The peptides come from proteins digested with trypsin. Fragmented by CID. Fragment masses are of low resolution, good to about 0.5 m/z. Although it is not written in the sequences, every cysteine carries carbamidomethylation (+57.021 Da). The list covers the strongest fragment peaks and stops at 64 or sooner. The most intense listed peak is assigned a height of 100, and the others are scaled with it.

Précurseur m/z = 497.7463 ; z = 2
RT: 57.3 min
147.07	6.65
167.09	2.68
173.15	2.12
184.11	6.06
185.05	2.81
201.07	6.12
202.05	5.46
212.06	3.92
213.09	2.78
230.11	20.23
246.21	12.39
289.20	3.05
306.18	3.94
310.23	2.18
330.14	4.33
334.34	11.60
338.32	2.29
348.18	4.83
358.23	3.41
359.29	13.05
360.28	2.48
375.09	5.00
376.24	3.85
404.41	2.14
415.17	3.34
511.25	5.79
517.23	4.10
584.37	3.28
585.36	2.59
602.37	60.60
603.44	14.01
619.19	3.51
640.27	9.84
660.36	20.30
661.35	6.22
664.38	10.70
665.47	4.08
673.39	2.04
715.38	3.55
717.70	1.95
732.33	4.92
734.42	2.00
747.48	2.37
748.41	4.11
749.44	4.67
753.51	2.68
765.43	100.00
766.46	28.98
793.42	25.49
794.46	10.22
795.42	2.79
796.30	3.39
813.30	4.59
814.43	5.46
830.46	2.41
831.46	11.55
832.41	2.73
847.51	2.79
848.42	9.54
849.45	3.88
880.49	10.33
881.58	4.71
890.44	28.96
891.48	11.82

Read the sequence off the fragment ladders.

The precursor is at m/z 497.7463, its charge is 2+, and its neutral mass is 993.478 Da.

y series | from C-terminus | start H2O + H+ (19.018):
y1 147.07: +128.05 = K/Q
y2 246.21: +99.14 = V
y3 359.29: +113.08 = L/I
y5 602.37: +243.08 = maybe D + K/Q, or E + N, or G + W, or R + S; order not shown
y6 765.43: +163.06 = Y
y7 880.49: +115.06 = D
The whole peptide (MH+) lies 114.00 above the last y ion, matching N

For the b series, read from the N-terminus and start from a proton (1.007):
b2 230.11: +229.10 = maybe D + N, or K/Q + T; order not shown
b(n) 749.44: +519.33 = an open gap
b(n) 848.42: +98.98 = V
Between the last b ion and the whole peptide (MH+ - H2O): 128.05 = K/Q

From these steps alone: NDY[gap 243.08]LV(K/Q). Leu and Ile weigh the same, so both are written L.

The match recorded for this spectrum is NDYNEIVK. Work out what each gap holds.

NE accounts for the 243.08 gap (calc. 243.086).
Peptide mass: 993.477 Da (calculated).

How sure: 0.99
Peak assignments:
147.07 y_1
246.21 y_2
359.29 y_3
602.37 y_5
765.43 y_6
880.49 y_7
230.11 b_2
749.44 b_6
848.42 b_7
584.37 y_5-H2O
747.48 y_6-H2O
748.41 y_6-NH3
212.06 b_2-H2O
375.09 b_3-H2O
619.19 b_5-NH3
732.33 b_6-NH3
830.46 b_7-H2O
831.46 b_7-NH3
360.28 y_3 isotope
603.44 y_5 isotope
766.46 y_6 isotope
832.41 b_7-NH3 isotope
849.45 b_7 isotope
881.58 y_7 isotope